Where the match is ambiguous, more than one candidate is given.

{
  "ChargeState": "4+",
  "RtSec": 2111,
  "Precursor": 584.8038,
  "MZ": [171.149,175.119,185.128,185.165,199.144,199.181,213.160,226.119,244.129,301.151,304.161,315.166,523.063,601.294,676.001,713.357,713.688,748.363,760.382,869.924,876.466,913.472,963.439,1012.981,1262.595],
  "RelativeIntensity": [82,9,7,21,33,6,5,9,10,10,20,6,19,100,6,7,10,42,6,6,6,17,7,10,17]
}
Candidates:
1) VVLATDDRGALYADKFPAEER	0.90
Chemical formula: C103H162N28O34
Calculated mass: 2335.1808 Da
Precursor mass error: +2.3 ppm
Share of listed intensity explained: 80%
Bond coverage: 7 of 20
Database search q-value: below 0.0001
Organism: Caulobacter vibrioides
Order taken from the database: A4-D14, P17-E19
Interpreted peaks:
m/z 171.149: a2
m/z 175.119: y1
m/z 185.128: internal LA
m/z 185.165: internal VL-CO
m/z 199.144: b2
m/z 213.160: internal VL
m/z 244.129: internal DK
m/z 301.151: y5++
m/z 304.161: y2
m/z 315.166: internal ADK
m/z 601.294: y5
m/z 713.357: y19+++
m/z 713.688: y19+++ 13C
m/z 748.363: y6
m/z 876.466: y7
m/z 1012.981: y18++

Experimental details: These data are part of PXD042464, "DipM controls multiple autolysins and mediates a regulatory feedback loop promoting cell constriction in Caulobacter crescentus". organism=Caulobacter vibrioides. The sample: strain: NA1000 derivative; material: cells; extract: anti-FLAG co-immunoprecipitation after formaldehyde crosslinking. Proteolysis: trypsin. MS/MS on Q Exactive Plus, fragmentation by HCD.